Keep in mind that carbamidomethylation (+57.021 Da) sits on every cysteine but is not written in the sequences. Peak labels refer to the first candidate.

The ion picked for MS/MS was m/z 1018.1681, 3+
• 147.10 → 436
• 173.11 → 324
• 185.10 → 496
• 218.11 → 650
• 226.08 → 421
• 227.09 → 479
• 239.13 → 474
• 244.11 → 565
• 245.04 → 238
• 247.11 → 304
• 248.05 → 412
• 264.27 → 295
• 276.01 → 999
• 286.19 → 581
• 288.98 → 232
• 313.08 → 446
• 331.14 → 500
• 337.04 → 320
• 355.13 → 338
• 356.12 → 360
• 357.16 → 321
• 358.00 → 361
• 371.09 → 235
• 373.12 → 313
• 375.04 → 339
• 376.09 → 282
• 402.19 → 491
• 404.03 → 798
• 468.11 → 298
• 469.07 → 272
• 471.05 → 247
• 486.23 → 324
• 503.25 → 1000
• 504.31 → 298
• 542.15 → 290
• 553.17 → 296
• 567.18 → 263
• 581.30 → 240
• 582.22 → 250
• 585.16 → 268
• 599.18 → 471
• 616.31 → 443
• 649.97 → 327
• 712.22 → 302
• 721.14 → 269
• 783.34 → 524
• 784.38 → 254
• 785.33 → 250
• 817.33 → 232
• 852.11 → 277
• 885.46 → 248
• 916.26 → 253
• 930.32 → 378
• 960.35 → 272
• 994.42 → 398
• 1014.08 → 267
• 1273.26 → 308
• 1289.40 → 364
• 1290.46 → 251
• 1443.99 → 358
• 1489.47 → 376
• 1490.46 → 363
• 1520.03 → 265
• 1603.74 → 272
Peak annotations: no assignments
Candidate: unknown

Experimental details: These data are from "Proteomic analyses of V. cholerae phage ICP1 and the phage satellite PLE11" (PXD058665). Species in the dataset: Vibrio cholerae O1 biovar El Tor str. N16961 and Vibrio phage ICP1_2006_E. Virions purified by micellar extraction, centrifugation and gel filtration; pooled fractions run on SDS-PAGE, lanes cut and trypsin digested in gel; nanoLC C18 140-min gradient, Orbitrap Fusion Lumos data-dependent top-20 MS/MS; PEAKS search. Conditions of this sample: strain: ICP1_2006_Dha_E deltaCRISPR deltacas2-3; material: purified ICP1 virions; genotype: PLE-negative host; treatment: infection with ICP1_2006_Dha_E deltaCRISPR deltacas2-3 at MOI 2.5. Enzyme: trypsin. MS2 spectra: HCD, acquired on Orbitrap Fusion Lumos. Expect fragment mass errors of up to 0.5 m/z.